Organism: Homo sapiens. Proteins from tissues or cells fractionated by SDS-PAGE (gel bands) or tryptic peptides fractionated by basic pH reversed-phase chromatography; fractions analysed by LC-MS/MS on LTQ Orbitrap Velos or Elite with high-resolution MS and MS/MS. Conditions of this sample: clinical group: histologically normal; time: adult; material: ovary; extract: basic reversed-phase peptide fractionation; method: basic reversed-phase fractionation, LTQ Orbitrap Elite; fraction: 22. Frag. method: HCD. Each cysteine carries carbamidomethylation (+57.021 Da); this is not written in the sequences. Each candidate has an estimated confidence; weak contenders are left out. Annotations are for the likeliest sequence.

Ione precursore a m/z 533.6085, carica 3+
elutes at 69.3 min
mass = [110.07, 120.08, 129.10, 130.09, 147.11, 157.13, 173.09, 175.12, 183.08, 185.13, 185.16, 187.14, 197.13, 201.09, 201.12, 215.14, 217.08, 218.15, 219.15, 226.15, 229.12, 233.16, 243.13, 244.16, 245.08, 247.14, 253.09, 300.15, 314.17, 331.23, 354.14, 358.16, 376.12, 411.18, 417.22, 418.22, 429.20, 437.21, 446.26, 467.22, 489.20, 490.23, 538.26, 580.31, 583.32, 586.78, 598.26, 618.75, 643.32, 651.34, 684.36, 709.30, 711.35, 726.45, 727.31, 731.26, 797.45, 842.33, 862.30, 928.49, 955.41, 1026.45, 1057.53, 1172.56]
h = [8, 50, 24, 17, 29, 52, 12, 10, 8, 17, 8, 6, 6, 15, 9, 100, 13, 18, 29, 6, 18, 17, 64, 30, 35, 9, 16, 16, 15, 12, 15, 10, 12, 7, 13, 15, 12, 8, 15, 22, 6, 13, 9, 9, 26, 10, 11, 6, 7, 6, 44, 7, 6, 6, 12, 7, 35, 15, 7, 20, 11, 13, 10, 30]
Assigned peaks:
  110.07 imm. H
  129.10 y1-H2O
  130.09 y1-NH3
  147.11 y1
  157.13 int(AL-CO)
  173.09 int(EA-CO)
  183.08 int(EA-H2O)
  185.13 int(AL)
  201.09 int(EA)
  201.12 y2-NH3
  215.14 a2
  217.08 int(DE-CO)
  218.15 y2
  229.12 int(LD)
  243.13 b2
  245.08 int(DE)
  253.09 int(HD)
  300.15 int(ALD)
  314.17 b3
  331.23 y3
  354.14 int(THD)
  358.16 int(LDE)
  376.12 int(DEM)
  429.20 int(EALD)
  437.21 int(HDIA)
  446.26 y4
  467.22 int(LTHD)
  489.20 int(LDEM)
  583.32 y5
  586.78 y10²⁺
  643.32 y11²⁺
  684.36 y6
  797.45 y7
  928.49 y8
  1057.53 y9
  1172.56 y10
Shortlist:
1. LEALDEMLTHDIAK (0.99)
Modifications: none
Chemical formula: C69H115N17O24S
From protein: EH domain-containing protein 2 (EHD2, Q9NZN4)
Position in protein: 379-392
Protein's organism: Homo sapiens
Residues the ladder does not order: L1-E2